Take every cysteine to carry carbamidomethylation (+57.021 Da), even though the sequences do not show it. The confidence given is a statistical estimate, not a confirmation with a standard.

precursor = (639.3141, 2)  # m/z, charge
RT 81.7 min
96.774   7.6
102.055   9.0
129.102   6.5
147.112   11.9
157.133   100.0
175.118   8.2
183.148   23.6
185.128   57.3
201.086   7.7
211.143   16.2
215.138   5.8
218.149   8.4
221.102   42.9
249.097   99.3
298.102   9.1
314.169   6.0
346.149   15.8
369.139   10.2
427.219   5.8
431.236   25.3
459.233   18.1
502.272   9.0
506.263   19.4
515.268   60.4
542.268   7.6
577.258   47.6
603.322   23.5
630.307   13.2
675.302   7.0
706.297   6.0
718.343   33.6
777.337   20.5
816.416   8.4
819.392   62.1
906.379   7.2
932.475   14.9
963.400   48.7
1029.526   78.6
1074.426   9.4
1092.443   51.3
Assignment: [Gln->pyro-Glu]-QHPLTDTAANAR
P(correct): 0.99
Modifications: cyclisation to pyroglutamate on the N-terminus
Precursor error: -1.9 ppm
Explained intensity: 58%
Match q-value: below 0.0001
Order taken from the database: Q1-H2, A9-A11
Peaks accounted for: 175.12 y(1) | 431.24 y(4) | 502.27 y(5) | 603.32 y(6) | 718.34 y(7) | 819.39 y(8) | 932.48 y(9) | 1029.53 y(10) | 515.27 y(10)++ | 249.10 b(2) | 346.15 b(3) | 459.23 b(4) | 675.30 b(6) | 506.26 y(10)-H2O++ | 542.27 b(5)-H2O | 221.10 a(2) | 630.31 prec-H2O++ | 183.15 internal PL-CO | 211.14 internal PL | 215.14 internal LT | 427.22 internal PLTD

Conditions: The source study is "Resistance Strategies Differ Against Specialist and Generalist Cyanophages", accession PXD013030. Proteins were proteolysed with trypsin. Instrument = Q Exactive; fragmentation = HCD.